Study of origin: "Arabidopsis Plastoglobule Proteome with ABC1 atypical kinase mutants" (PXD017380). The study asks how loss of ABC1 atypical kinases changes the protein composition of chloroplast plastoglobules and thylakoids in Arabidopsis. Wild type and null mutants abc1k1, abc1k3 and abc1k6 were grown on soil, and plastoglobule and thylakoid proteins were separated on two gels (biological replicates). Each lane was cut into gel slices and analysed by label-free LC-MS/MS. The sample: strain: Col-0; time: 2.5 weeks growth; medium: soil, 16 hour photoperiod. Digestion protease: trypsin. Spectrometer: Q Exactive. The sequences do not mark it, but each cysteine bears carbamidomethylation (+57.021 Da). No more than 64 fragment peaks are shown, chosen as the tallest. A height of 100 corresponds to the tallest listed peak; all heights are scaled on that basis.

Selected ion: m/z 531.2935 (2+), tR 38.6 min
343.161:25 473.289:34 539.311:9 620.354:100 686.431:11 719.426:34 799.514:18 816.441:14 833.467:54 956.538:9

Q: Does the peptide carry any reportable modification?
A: No, there is none to report.

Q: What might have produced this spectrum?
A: DLNVFANLR
Confidence: 99%
Next best: none in contention

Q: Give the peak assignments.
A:
343.161: b3
473.289: y4
620.354: y5
719.426: y6
816.441: y7-NH3
833.467: y7

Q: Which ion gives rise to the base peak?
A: The identity of the m/z 620.354 peak is y5: the last 5 residues (FANLR), charge 1+.

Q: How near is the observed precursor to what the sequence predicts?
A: The calculated m/z comes out at 531.2905, for an error of +5.6 ppm.

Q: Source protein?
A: 3-isopropylmalate dehydrogenase 3, chloroplastic (IMDH3, Q9SA14), residues 139 to 147 (not unique: other genes encoding it, 4).

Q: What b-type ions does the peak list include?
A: b3.